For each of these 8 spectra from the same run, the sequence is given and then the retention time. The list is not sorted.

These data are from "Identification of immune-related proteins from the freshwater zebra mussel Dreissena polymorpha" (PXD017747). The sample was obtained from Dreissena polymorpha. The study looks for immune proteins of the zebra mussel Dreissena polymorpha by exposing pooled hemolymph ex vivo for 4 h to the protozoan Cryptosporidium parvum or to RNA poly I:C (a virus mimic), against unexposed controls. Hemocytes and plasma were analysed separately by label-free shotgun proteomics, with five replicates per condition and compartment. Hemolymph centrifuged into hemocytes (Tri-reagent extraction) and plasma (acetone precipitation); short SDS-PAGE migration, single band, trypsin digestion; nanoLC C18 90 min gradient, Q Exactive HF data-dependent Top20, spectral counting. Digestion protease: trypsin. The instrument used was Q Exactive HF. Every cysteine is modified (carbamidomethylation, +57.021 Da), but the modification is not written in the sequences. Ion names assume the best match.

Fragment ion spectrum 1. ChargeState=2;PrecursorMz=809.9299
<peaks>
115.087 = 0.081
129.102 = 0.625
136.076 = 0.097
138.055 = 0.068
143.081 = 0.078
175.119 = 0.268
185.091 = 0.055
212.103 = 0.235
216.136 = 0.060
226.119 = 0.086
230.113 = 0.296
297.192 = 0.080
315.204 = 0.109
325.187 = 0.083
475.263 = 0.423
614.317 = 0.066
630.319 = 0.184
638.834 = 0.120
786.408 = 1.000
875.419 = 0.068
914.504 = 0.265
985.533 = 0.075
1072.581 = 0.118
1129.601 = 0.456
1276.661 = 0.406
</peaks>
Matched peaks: 115.087 [a(2)] | 143.081 [b(2)] | 175.119 [y(1)] | 212.103 [b(3)-18] | 230.113 [b(3)] | 297.192 [internal AKP] | 325.187 [b(4)-18] | 475.263 [y(4)] | 614.317 [b(13)-18^2] | 630.319 [y(12)-17^2] | 638.834 [y(12)^2] | 786.408 [y(7)] | 914.504 [y(8)] | 985.533 [y(9)] | 1072.581 [y(10)] | 1129.601 [y(11)] | 1276.661 [y(12)]
Rank 1: AASIFGSAKPVDTAQR
Estimated confidence: 99%
RT (min): 39.5

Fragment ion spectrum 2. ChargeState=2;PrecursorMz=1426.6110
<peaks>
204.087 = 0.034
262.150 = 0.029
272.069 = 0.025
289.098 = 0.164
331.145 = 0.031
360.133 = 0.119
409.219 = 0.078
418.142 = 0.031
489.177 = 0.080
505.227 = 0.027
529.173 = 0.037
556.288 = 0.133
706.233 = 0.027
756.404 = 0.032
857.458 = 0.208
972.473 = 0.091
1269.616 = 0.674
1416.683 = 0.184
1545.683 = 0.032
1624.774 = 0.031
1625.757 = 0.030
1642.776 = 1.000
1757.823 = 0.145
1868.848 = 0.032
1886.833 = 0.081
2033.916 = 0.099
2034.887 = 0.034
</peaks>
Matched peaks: 262.150 [y(2)] | 272.069 [b(2)-17] | 289.098 [b(2)] | 331.145 [internal GCL] | 360.133 [b(3)] | 409.219 [y(3)] | 418.142 [internal AEGC] | 489.177 [b(4)] | 505.227 [internal LFED] | 529.173 [b(5)-17] | 556.288 [y(4)] | 706.233 [b(6)] | 756.404 [y(6)] | 857.458 [y(7)] | 972.473 [y(8)] | 1269.616 [y(11)] | 1416.683 [y(12)] | 1624.774 [y(14)-18] | 1625.757 [y(14)-17] | 1642.776 [y(14)] | 1757.823 [y(15)] | 1868.848 [y(16)-18] | 1886.833 [y(16)] | 2033.916 [y(17)]
Rank 1: CQAEGCLFEDPEFPAEDTSIFFSR
Estimated confidence: 99%
RT (min): 84.2

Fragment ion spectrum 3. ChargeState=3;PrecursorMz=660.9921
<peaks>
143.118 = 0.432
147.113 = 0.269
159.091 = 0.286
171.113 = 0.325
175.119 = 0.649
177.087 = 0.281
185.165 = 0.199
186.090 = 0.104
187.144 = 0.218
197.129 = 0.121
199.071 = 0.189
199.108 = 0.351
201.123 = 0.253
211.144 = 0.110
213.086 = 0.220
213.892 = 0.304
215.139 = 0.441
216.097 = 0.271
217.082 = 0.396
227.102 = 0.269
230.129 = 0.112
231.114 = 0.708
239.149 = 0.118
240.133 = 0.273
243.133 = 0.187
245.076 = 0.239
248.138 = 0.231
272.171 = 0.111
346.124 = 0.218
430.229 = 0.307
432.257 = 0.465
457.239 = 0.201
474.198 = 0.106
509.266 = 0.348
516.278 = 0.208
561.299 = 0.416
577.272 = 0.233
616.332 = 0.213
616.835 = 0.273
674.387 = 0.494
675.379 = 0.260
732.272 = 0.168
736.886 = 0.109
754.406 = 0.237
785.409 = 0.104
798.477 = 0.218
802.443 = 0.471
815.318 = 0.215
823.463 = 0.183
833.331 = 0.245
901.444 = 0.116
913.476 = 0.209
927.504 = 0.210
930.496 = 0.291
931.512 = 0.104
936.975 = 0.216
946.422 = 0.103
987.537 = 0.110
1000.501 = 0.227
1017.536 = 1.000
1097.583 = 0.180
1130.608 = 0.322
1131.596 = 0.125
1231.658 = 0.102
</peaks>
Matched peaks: 175.119 [y(1)] | 248.138 [a(2)] | 346.124 [internal TDE] | 430.229 [internal TLSQ] | 432.257 [y(3)] | 457.239 [y(7)-17^2] | 474.198 [b(4)-18] | 509.266 [y(8)^2] | 561.299 [y(4)] | 616.332 [y(10)^2] | 616.835 [y(10)^2 iso1] | 674.387 [y(5)] | 732.272 [b(6)-18] | 785.409 [y(6)-17] | 802.443 [y(6)] | 833.331 [b(7)-18] | 913.476 [y(7)-17] | 930.496 [y(7)] | 946.422 [b(8)-18] | 1000.501 [y(8)-17] | 1017.536 [y(8)] | 1130.608 [y(9)] | 1231.658 [y(10)]
Rank 1: QFTDEETLSQQLEKER
Estimated confidence: 99%
RT (min): 52.0

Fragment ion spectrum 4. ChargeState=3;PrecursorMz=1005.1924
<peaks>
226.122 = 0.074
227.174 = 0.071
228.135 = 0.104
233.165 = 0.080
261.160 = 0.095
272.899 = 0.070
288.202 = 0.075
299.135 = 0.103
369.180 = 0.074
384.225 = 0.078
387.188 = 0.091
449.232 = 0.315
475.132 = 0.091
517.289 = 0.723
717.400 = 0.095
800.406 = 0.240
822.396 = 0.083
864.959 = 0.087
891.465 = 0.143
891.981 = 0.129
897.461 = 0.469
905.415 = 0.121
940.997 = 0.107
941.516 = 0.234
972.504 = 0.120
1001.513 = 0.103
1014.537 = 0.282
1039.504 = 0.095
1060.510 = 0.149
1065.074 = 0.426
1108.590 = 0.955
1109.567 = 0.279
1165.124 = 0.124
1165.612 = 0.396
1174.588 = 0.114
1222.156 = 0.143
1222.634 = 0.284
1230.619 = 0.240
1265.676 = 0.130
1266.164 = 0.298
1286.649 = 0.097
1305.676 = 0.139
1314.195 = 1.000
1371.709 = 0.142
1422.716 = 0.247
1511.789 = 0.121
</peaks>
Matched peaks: 228.135 [internal NL] | 299.135 [internal PSN] | 369.180 [b(4)-18] | 387.188 [b(4)] | 449.232 [y(8)^2] | 517.289 [y(4)] | 800.406 [y(7)] | 891.465 [y(16)^2] | 897.461 [y(8)] | 940.997 [y(17)^2] | 1014.537 [y(18)^2] | 1060.510 [y(9)] | 1065.074 [y(19)^2] | 1108.590 [y(20)^2] | 1165.124 [y(21)^2] | 1222.156 [y(22)^2] | 1230.619 [y(11)] | 1265.676 [y(23)^2] | 1305.676 [y(24)-17^2] | 1314.195 [y(24)^2] | 1371.709 [y(25)^2] | 1511.789 [y(14)]
Rank 1: AVTDPSNLSTFVNRPALGIYPPADWVGR
Estimated confidence: 99%
RT (min): 80.0

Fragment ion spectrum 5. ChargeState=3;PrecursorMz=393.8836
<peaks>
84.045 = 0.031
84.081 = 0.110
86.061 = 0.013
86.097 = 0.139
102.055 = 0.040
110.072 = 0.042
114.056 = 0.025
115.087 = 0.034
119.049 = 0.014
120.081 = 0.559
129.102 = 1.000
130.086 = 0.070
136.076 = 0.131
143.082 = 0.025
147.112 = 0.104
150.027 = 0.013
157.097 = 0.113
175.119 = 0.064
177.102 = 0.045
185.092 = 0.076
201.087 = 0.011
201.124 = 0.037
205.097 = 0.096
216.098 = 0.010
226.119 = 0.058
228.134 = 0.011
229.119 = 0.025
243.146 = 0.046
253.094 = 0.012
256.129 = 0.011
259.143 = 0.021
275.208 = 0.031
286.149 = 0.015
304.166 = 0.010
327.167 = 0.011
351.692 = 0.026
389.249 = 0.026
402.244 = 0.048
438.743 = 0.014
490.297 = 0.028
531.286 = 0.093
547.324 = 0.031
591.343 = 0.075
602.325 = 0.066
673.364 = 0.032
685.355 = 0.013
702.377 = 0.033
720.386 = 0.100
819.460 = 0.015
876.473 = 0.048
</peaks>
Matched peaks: 84.045 [imm E-18] | 84.081 [imm K-17] | 102.055 [imm E] | 120.081 [imm F] | 129.102 [a(2)] | 130.086 [y(1)-17] | 147.112 [y(1)] | 157.097 [b(2)] | 177.102 [internal FG-28] | 201.124 [internal VE-28] | 205.097 [internal FG] | 216.098 [internal TN] | 229.119 [internal VE] | 243.146 [internal NK] | 275.208 [y(2)] | 304.166 [b(3)] | 351.692 [y(6)-18^2] | 389.249 [y(3)] | 438.743 [y(8)^2] | 490.297 [y(4)] | 591.343 [y(5)] | 702.377 [y(6)-18] | 720.386 [y(6)] | 819.460 [y(7)] | 876.473 [y(8)]
Rank 1: GVFGVETTNKK
Estimated confidence: 99%
RT (min): 28.0

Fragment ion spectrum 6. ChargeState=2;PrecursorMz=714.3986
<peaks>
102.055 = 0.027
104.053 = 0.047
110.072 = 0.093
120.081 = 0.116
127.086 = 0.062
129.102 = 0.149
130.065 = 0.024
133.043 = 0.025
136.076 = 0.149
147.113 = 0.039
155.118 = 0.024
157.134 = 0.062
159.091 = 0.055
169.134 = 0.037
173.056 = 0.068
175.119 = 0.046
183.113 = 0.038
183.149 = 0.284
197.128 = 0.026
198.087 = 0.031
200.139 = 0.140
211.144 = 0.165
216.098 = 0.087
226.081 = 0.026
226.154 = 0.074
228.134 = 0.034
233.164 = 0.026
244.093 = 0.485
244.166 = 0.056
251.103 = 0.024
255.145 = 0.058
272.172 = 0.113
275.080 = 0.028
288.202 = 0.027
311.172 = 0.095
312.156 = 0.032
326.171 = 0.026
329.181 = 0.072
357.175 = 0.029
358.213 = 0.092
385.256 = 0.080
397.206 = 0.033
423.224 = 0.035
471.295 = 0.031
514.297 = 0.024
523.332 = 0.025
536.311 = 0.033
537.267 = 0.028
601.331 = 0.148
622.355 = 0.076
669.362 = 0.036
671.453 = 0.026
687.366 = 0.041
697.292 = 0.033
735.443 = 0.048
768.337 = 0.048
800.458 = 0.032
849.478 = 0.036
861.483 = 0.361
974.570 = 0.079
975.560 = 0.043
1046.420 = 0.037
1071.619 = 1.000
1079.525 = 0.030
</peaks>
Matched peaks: 102.055 [imm E] | 120.081 [imm F] | 173.056 [b(2)] | 175.119 [y(1)] | 183.149 [internal IP-28] | 211.144 [internal IP] | 216.098 [a(3)] | 226.081 [b(3)-18] | 244.093 [b(3)] | 255.145 [y(2)-17] | 272.172 [y(2)] | 329.181 [a(4)] | 357.175 [b(4)] | 358.213 [internal PIF] | 385.256 [y(3)] | 397.206 [internal DAIP] | 471.295 [internal IPIF] | 514.297 [y(4)] | 536.311 [y(9)^2] | 601.331 [y(5)] | 687.366 [internal PIFLSE] | 861.483 [y(7)] | 974.570 [y(8)] | 1071.619 [y(9)]
Rank 1: GDAIPIFLSEIPR
Estimated confidence: 99%
RT (min): 81.7

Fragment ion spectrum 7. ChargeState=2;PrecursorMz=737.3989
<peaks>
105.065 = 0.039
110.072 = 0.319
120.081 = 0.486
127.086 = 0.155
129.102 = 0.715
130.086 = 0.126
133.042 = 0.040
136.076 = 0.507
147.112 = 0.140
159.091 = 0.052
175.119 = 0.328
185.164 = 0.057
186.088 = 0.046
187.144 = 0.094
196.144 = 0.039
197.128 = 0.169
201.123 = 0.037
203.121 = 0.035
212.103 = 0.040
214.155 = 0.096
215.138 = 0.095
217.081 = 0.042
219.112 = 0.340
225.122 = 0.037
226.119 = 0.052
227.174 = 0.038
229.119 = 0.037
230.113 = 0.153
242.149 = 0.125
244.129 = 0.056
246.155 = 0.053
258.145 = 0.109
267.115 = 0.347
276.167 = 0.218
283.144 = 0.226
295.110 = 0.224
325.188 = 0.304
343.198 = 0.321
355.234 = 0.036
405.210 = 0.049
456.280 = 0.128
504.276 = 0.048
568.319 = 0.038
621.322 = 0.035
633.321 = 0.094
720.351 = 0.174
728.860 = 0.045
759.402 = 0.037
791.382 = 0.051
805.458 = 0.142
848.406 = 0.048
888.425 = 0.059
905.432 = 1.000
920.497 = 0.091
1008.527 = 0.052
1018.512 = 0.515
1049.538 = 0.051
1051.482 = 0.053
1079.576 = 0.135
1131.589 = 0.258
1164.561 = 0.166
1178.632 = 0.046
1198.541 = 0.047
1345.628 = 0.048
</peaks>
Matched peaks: 175.119 [y(1)] | 187.144 [a(2)] | 197.128 [b(2)-18] | 215.138 [b(2)] | 276.167 [y(2)] | 325.188 [b(3)-18] | 343.198 [b(3)] | 355.234 [internal QLL] | 405.210 [y(3)] | 456.280 [b(4)] | 504.276 [y(4)] | 621.322 [y(11)-18^2] | 633.321 [y(5)] | 720.351 [y(6)] | 848.406 [y(7)] | 905.432 [y(8)] | 1018.512 [y(9)] | 1131.589 [y(10)]
Rank 1: ITQLLGQSEVETR
Estimated confidence: 99%
RT (min): 48.9

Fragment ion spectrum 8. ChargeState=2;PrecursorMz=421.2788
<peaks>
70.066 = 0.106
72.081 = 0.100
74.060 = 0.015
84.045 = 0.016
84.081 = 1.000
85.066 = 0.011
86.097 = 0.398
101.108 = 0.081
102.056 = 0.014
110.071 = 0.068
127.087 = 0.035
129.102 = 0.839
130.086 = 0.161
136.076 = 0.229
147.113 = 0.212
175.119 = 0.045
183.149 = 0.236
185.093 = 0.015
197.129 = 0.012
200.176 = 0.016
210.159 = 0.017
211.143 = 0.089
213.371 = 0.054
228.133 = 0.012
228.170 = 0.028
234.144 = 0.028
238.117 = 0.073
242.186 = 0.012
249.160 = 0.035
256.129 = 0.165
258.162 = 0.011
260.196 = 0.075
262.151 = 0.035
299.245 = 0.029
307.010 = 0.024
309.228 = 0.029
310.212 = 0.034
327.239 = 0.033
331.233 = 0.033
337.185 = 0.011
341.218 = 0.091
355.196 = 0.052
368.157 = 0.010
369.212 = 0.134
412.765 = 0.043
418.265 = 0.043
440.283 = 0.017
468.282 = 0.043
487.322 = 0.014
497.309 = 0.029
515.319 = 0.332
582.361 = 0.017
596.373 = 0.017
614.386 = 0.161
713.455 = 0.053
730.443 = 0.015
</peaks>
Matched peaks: 70.066 [imm P] | 72.081 [imm V] | 84.081 [imm K-17] | 86.097 [imm L/I] | 101.108 [a(1)] | 129.102 [y(1)-18] | 130.086 [y(1)-17] | 147.113 [y(1)] | 200.176 [a(2)] | 210.159 [b(2)-18] | 211.143 [b(2)-17] | 228.170 [b(2)] | 238.117 [internal PSA-18] | 242.186 [y(2)-18] | 249.160 [y(5)-18^2] | 256.129 [internal PSA] | 258.162 [y(5)^2] | 260.196 [y(2)] | 299.245 [a(3)] | 309.228 [b(3)-18] | 310.212 [b(3)-17] | 327.239 [b(3)] | 331.233 [y(3)] | 355.196 [internal VPSA] | 369.212 [internal PSAL] | 412.765 [parent-17^2] | 418.265 [y(4)] | 497.309 [y(5)-18] | 515.319 [y(5)] | 582.361 [b(6)] | 596.373 [y(6)-18] | 614.386 [y(6)] | 713.455 [y(7)]
Rank 1: KVVPSALK
Estimated confidence: 99%
RT (min): 19.6